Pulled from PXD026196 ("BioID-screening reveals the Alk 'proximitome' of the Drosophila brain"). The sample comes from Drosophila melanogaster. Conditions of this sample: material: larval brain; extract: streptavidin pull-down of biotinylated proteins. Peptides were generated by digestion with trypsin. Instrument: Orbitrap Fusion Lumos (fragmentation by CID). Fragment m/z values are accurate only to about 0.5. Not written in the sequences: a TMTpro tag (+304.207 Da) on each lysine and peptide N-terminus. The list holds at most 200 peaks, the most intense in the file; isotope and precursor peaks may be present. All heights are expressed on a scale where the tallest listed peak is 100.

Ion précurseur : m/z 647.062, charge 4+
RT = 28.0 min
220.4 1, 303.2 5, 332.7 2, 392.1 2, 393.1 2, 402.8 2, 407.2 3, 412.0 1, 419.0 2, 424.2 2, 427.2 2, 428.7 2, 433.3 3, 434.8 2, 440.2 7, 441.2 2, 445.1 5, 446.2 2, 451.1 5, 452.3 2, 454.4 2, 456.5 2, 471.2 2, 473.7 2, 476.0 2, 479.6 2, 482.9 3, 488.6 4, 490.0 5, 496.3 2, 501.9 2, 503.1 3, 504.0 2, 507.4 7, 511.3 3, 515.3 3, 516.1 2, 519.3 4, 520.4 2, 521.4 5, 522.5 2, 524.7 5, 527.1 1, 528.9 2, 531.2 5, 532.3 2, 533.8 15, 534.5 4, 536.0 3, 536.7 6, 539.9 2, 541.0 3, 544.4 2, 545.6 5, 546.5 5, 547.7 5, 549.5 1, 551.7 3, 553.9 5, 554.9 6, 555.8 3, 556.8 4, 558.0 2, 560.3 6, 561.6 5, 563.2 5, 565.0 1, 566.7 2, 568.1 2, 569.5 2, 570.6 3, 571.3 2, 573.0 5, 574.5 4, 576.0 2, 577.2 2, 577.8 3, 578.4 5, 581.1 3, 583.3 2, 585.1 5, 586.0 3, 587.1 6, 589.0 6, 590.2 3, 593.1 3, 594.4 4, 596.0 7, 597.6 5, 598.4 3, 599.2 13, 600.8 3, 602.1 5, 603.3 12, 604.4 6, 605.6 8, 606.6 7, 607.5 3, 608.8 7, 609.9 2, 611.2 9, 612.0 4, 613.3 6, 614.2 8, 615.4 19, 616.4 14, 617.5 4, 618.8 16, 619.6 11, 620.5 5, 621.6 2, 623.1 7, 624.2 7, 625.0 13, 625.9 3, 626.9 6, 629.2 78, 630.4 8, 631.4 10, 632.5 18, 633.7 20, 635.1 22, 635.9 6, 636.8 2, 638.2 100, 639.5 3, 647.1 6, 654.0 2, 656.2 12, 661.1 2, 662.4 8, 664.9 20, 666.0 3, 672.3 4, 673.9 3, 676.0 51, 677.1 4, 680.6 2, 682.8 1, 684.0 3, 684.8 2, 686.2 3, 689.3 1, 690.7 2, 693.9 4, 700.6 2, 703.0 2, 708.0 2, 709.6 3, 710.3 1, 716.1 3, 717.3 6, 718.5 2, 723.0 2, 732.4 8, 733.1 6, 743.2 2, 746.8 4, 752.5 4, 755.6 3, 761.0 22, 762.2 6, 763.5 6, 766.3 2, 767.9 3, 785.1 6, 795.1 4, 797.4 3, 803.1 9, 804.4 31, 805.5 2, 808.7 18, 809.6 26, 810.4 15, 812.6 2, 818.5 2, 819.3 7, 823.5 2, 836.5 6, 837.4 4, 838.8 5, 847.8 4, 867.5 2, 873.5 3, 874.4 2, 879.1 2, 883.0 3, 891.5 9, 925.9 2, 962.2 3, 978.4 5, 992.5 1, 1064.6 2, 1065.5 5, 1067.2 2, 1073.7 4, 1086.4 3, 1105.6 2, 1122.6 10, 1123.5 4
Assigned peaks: 303.2 -> y2+, 440.2 -> y3+, 603.3 -> y4+, 804.4 -> y6+, 891.5 -> y7+, 1122.6 -> y10+, 676.0 -> b10++, 761.0 -> b12++, 618.8 -> y11++ or b9++, 441.2 -> y3+ isotope, 604.4 -> y4+ isotope, 805.5 -> y6+ isotope, 1123.5 -> y10+ isotope
Possible identities:
1. SDRPSSSSQNIGSSSSNYHQR - very strong, 99%
Modifications: only the fixed ones | Formula: C97[13C]7H166N34[15N]2O41 | Explained intensity: 15% | Backbone bonds with an ion: 8 of 20 | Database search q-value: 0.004 | Species: Drosophila melanogaster | Precursor neutral mass: 2584.219 Da | Order not shown by the fragments: S1-N10, S16-N17, Q20-R21